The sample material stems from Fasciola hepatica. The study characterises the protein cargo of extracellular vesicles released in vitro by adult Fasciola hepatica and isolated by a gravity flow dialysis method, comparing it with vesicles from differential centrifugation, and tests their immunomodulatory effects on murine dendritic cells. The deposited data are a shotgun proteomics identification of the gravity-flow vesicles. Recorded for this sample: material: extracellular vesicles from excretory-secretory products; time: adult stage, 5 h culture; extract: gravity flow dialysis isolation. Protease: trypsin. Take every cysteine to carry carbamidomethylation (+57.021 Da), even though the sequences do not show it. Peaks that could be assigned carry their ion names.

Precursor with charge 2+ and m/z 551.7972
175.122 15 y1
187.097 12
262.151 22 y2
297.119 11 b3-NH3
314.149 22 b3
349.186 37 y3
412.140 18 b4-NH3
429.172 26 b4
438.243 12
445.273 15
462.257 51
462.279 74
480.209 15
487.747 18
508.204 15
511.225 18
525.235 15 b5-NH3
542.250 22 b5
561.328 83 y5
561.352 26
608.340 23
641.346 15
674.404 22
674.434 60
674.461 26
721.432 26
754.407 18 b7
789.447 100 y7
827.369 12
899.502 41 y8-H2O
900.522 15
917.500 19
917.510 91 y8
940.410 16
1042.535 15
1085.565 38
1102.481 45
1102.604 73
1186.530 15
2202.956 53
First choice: ANQDLVLSSR
Match confidence: confident, 99%
Molecular formula: C45H79N15O17
Theoretical neutral mass: 1101.5778 Da
Bond coverage: 7 of 9
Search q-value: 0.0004
From protein: S-methyl-5'-thioadenosine phosphorylase (D915_004661, A0A4E0RZB7)
Location: 283-292
Measured neutral mass: 1101.580 Da
Residues the ladder does not order: A1-N2, V6-L7